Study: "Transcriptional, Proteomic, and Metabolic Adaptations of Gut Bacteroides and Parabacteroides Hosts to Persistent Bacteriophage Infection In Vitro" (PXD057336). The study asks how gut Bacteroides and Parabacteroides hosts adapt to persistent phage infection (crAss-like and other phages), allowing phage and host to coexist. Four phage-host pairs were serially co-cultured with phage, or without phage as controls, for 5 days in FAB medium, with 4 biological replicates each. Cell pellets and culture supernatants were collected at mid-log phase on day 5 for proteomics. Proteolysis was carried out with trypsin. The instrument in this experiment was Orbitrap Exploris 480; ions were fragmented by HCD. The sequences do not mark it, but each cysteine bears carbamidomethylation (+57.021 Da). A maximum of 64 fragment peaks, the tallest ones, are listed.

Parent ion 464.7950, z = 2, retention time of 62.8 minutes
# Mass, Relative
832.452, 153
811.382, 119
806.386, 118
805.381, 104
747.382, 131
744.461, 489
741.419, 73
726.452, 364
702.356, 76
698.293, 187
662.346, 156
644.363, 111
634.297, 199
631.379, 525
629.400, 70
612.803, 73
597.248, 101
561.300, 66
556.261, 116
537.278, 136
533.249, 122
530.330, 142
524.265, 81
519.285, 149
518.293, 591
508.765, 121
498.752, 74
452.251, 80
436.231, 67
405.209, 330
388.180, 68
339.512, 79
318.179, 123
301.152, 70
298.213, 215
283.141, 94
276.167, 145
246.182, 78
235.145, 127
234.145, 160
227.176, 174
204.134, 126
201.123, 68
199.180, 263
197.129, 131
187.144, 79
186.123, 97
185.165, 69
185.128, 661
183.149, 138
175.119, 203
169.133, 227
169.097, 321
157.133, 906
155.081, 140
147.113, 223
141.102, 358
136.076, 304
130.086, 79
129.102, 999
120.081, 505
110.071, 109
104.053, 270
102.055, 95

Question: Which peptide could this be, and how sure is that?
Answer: ALLLISNGK (prob. 99%)

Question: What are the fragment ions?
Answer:
* 147.113 = y1 +K
* 204.134 = y2 +G
* 318.179 = y3 +N
* 405.209 = y4 +S
* 518.293 = y5 +I
* 631.379 = y6 +L
* 744.461 = y7 +L
* 185.128 = b2 +AL
* 298.213 = b3 +L
* 129.102 = y1-H2O
* 130.086 = y1-NH3
* 186.123 = y2-H2O
* 301.152 = y3-NH3
* 388.180 = y4-NH3
* 726.452 = y7-H2O
* 157.133 = a2
Probably mixed in: HIGQTMPVLLER, charge 3, m/z 465.26; its peaks: y1 175.119, b4 436.231, y4 530.330, b5 537.278, y5 629.400